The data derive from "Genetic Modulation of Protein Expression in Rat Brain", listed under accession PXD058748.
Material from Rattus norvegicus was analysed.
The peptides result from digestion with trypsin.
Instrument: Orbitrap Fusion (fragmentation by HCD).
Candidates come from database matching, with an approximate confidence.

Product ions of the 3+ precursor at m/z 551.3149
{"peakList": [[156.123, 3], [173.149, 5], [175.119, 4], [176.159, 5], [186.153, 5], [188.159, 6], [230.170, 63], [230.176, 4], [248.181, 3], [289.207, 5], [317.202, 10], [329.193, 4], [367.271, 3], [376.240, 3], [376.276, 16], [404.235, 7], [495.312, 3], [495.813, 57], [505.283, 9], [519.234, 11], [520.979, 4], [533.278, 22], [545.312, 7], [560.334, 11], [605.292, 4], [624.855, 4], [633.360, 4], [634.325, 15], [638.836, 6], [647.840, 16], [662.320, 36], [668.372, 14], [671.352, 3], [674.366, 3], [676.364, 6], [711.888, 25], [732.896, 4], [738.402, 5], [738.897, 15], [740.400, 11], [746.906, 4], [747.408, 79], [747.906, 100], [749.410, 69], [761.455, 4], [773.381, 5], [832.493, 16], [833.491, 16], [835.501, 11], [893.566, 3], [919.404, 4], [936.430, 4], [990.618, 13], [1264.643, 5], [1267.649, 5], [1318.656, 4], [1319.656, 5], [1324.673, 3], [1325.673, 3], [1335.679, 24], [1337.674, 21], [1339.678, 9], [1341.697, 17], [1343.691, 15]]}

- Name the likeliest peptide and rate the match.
  #1 (+229.16)-SSEEPC(+57.02)K(+229.16)K(+229.16), 99%

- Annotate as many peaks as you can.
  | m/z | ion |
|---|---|
| 230.170 | intact tag |
| 289.207 | a1 |
| 317.202 | b1 |
| 367.271 | y2²⁺ |
| 376.240 | a2 |
| 376.276 | y1 |
| 404.235 | b2 |
| 495.813 | y4²⁺ |
| 505.283 | a3 |
| 533.278 | b3 |
| 545.312 | precursor-H2O³⁺ |
| 560.334 | y5²⁺ |
| 624.855 | y6²⁺ |
| 634.325 | a4 |
| 638.836 | b7²⁺ |
| 662.320 | b4 |
| 668.372 | y7²⁺ |
| 893.566 | y3 |
| 919.404 | b6 |
| 990.618 | y4 |

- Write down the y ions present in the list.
  y1, y2, y3, y4, y5, y6 and y7.

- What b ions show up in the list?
  b1, b2, b3, b4, b6 and b7.

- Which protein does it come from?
  Modulator of VRAC current 1 (Mlc1, D4ABB2), residues 196 to 203.